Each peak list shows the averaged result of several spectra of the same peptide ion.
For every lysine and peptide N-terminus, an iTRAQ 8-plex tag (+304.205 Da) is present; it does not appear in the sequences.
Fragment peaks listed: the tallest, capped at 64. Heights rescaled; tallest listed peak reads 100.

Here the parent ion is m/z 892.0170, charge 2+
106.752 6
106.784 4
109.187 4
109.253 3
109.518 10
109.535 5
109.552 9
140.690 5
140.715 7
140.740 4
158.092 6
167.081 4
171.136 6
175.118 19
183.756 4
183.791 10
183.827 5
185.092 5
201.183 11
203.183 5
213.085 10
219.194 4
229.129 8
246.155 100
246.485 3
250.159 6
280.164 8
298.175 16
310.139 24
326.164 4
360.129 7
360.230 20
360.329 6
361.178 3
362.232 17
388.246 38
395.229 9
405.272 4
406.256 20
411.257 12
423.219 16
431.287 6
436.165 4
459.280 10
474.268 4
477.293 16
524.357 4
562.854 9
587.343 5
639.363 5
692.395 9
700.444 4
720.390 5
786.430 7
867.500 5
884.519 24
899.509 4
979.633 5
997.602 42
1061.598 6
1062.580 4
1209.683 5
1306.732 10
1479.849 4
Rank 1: TAPPDLPSLLLDAR
Estimated probability: 0.99
Close rivals: -
Chemical formula: C73[13C]7H135N20[15N]O24
Calculated monoisotopic mass: 1782.0194 Da
Bonds covered: 11 of 13
Protein: ATP-dependent Clp protease proteolytic subunit-related protein 1, chloroplastic (CLPR1, Q9XJ35)
Protein's organism: Arabidopsis thaliana
Stretches of unproven order: P4-D5, P7-S8
Fragment assignments: y1-NH3 (158.092); int. PS-H2O (167.081); y1 (175.118); int. PS (185.092); int. PD (213.085); y2-NH3 (229.129); y2 (246.155); int. LPS-H2O (280.164); int. LPS (298.175); int. PPD (310.139); y3 (361.178); b1 (406.256); int. LPSL (411.257); int. PPDL (423.219); b2-H2O (459.280); y4 (474.268); b2 (477.293); y5 (587.343); int. PSLLLD (639.363); y6 (700.444); b5 (786.430); y8-NH3 (867.500); y8 (884.519); b6 (899.509); y9 (997.602); y11 (1209.683); y12 (1306.732)

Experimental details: Species: Arabidopsis thaliana. The spectra were recorded with HCD fragmentation.